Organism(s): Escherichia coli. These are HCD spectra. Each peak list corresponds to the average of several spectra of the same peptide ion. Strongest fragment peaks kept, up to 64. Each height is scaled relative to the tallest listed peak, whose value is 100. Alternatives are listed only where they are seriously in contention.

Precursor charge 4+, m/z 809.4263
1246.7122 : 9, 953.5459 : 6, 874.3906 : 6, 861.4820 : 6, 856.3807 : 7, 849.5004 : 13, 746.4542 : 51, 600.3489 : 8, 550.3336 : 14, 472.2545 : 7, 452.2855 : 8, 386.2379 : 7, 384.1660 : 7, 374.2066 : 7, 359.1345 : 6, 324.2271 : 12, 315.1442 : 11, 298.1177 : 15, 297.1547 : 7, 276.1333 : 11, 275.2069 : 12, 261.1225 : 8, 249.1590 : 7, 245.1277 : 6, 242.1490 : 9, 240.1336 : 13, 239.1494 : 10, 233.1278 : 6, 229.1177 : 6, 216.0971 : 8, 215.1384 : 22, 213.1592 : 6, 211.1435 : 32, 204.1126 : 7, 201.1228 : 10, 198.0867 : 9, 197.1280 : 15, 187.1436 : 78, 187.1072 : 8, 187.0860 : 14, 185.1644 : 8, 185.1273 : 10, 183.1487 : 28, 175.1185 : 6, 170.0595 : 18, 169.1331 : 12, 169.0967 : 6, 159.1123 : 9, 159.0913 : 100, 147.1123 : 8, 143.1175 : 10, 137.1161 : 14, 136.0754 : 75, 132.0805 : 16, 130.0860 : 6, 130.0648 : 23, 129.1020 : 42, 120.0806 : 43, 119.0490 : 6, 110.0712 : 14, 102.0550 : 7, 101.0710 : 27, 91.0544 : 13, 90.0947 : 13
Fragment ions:
ion	m/z
Imm-Q	101.0710
Imm-F	120.0806
y1-H2O	129.1020
y1-NH3	130.0860
Imm-Y	136.0754
y1	147.1123
Imm-W	159.0913
internal-SV-CO	159.1123
internal-SV-H2O	169.0967
internal-PL-CO	183.1487
internal-SV	187.1072
a2	187.1436
b2-H2O	197.1280
internal-QS-H2O	198.0867
internal-LS	201.1228
internal-PL	211.1435
b2	215.1384
internal-QS	216.0971
internal-LD	229.1177
internal-YP-CO	233.1278
internal-LQ	242.1490
internal-YP	261.1225
y2	275.2069
internal-FQ	276.1333
internal-WQ	315.1442
internal-PLL	324.2271
internal-WDG	359.1345
internal-YPL	374.2066
y3-NH3	386.2379
internal-PLLQ	452.2855
internal-PVFQ	472.2545
y4	550.3336
internal-PVFQK	600.3489
y6	746.4542
y15²⁺	849.5004
b8-H2O	856.3807
y7	861.4820
b8	874.3906
y11	1246.7122
Likeliest peptide: TLSDWDGVWQSVYPLLQSGKLDPVFQKK, 0.90
Modified residues: none
Elemental formula: C151H228N36O43
Order not fixed by the main ion series: T1-L2, S3-V8, W9-Y13, P14-Q17, S18-L21, P23-V24, F25-Q26